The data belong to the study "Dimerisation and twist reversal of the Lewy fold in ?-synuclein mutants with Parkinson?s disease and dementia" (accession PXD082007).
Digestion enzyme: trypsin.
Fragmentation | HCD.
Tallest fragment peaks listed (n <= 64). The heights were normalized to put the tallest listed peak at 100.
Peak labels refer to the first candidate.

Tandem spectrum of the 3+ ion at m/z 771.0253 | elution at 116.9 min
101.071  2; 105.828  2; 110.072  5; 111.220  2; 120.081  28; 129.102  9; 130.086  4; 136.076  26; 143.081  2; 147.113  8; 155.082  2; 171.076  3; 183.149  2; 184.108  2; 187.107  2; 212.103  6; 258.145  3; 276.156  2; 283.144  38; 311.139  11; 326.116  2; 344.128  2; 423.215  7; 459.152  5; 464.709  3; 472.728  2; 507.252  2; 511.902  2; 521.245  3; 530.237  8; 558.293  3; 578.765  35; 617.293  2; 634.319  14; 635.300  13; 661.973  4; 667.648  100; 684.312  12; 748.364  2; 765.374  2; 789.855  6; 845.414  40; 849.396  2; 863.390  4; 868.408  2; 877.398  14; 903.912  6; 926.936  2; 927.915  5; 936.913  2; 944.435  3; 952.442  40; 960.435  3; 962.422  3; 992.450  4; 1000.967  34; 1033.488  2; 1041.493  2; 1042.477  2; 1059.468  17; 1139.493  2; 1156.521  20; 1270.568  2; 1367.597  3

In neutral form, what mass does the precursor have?
The calculation (m/z − 1.00728) × 3 returns 2310.054 Da.

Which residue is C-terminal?
Lysine, K.

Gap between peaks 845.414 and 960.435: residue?
Peak-to-peak difference 115.021; matches aspartate (D), residue mass 115.027.

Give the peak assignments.
imm F (120.081) | y1-H2O (129.102) | y1-NH3 (130.086) | imm Y (136.076) | y1 (147.113) | int(PG) (155.082) | int(PN-CO) (184.108) | int(PN) (212.103) | y2-H2O (258.145) | y2 (276.156) | a2 (283.144) | b2 (311.139) | y5 (634.319) | y16 3+ (635.300) | y17 3+ (667.648) | y6 (748.364) | y7 (845.414) | y15 2+ (903.912) | y16 2+ (952.442) | y8 (960.435) | y17-NH3 2+ (992.450) | y17 2+ (1000.967)

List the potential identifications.
FYPPGC(+57.02)RVTC(+57.02)IDPNPNFEK
How sure: very high, 99%